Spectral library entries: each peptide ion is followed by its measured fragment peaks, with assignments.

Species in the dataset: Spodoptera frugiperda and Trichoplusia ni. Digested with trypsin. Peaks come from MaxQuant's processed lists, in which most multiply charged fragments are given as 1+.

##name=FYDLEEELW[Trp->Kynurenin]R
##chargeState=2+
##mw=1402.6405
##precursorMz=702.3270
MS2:
- 120.0811 [999] [immonium F]
- 136.0758 [744] [immonium Y]
- 283.1442 [634] [a2]
- 1093.5173 [534] [y8]
- 865.4051 [296] [y6]
- 978.4882 [265] [y7]
- 736.3628 [255] [y5]
- 426.1660 [250] [b3]
- 175.1191 [249] [y1]
- 607.3207 [132] [y4]
- 311.1391 [130] [b2]
- 201.1235 [124] [int(DL-CO)]
- 478.2779 [113] [y3]
- 547.3248 [102]
- 348.1652 [96] [y2-NH3]
- 1256.5796 [92] [y9]
- 279.0977 [76] [int(YD)]
- 129.1025 [69]
- 365.1923 [63] [y2]
- 147.1128 [61]
- 219.1491 [60]
- 229.1176 [59] [int(DL)]
- 847.3944 [58] [y6-H2O]
- 174.0549 [58]
- 110.0717 [53]
- 257.1131 [51]
- 337.1862 [47]
- 259.0918 [44] [int(EE)]
- 1076.4900 [41] [y8-NH3]
- 375.1978 [41]
- 243.1341 [40] [int(LE)]
- 634.3605 [39]
- 130.0864 [36]
- 158.0923 [34] [y1-NH3]
- 173.1287 [34]
- 183.1126 [34]
- 356.1812 [34]
- 251.1025 [33] [int(YD-CO)]
- 183.1492 [33]
- 762.4164 [31]
$$$$
P(correct): 90%

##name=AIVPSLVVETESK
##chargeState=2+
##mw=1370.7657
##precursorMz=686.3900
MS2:
- 120.0811 [999]
- 185.1286 [899] [b2]
- 233.1651 [699]
- 833.4366 [696]
- 157.1337 [678] [a2]
- 1110.5432 [604]
- 1088.5851 [536] [y10]
- 175.1192 [409]
- 261.1599 [325]
- 136.0758 [290]
- 692.3466 [271] [y6]
- 250.1192 [246]
- 997.5036 [241]
- 185.0927 [226]
- 991.5322 [226] [y9]
- 617.3626 [223]
- 288.2031 [219]
- 262.1186 [202]
- 791.4158 [196] [y7]
- 298.1754 [196] [int(PSL)]
- 397.2459 [185] [int(IVPS)]
- 746.4066 [171]
- 173.1287 [171]
- 201.1235 [170]
- 129.1026 [168] [y1-H2O]
- 1093.5201 [162]
- 996.4998 [157]
- 280.1658 [152] [int(PSL-H2O)]
- 147.1129 [151] [y1]
- 110.0717 [144]
- 464.2361 [141] [y4]
- 761.3438 [141]
- 171.1131 [135]
- 375.2032 [132]
- 369.2489 [131]
- 904.4995 [130] [y8]
- 593.2762 [130] [y5]
- 234.1449 [126] [y2]
- 391.2353 [125]
- 387.2717 [119]
$$$$
P(correct): 99%

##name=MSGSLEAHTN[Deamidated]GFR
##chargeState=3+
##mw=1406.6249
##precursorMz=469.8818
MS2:
- 136.0759 [999]
- 244.1656 [981]
- 110.0717 [586] [immonium H]
- 129.1025 [489]
- 147.1129 [480]
- 379.2092 [407] [y3]
- 215.1392 [400]
- 175.1192 [340] [y1]
- 116.0710 [331]
- 714.3235 [264]
- 976.4561 [260]
- 130.0865 [252]
- 595.2832 [251] [y5]
- 120.0811 [241] [immonium F]
- 732.3426 [234] [y6]
- 146.0635 [225]
- 803.3788 [222] [y7]
- 695.3199 [215]
- 813.3918 [197]
- 226.1550 [196]
- 143.0816 [195]
- 494.2361 [191] [y4]
- 590.3013 [189]
- 243.1337 [185]
- 191.0849 [179] [a2]
- 365.1859 [172]
- 161.0922 [164]
- 932.4249 [160] [y8]
- 173.1287 [130]
- 189.0870 [126]
- 235.1442 [125]
- 825.3675 [114]
- 232.0929 [113] [int(SGS)]
- 714.3321 [101] [y6-H2O]
- 828.3760 [90]
- 174.0552 [88]
- 201.1236 [87]
- 914.4130 [87] [b9]
- 535.2924 [86]
- 785.3690 [85] [y7-H2O]
$$$$
P(correct): 98%

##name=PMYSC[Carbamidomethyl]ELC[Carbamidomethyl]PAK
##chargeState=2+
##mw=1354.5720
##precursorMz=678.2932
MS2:
- 201.1057 [999] [a2]
- 153.1023 [972]
- 315.2026 [647] [y3]
- 229.1006 [560] [b2]
- 175.1192 [440]
- 257.1246 [433]
- 1127.4890 [398] [y9]
- 964.4242 [372] [y8]
- 147.1129 [291] [y1]
- 136.0758 [282] [immonium Y]
- 129.1025 [270] [y1-H2O]
- 110.0716 [241]
- 475.2307 [208] [y4]
- 120.0810 [196]
- 305.1603 [172]
- 1258.5242 [171] [y10]
- 186.0871 [151]
- 130.0865 [149] [y1-NH3]
- 133.0431 [143] [immonium C(cam)]
- 877.3918 [135] [y7]
- 588.3174 [121] [y5]
- 296.1243 [112]
- 660.3511 [108]
- 169.0971 [104] [int(PA)]
- 141.1022 [102] [int(PA-CO)]
- 267.1187 [102]
- 158.0922 [100]
- 218.1500 [98] [y2]
- 403.1640 [94] [int(C[Carbamidomethyl]EL)]
- 377.1132 [94] [int(SC[Carbamidomethyl]E)]
- 314.1337 [92]
- 392.1634 [86] [b3]
- 356.1942 [85]
- 768.2708 [78] [b6]
- 185.0922 [78]
- 401.1682 [77]
- 235.1079 [76]
- 290.0812 [76] [int(C[Carbamidomethyl]E)]
- 490.1938 [76] [int(SC[Carbamidomethyl]EL)]
- 167.0817 [71]
$$$$
P(correct): 99%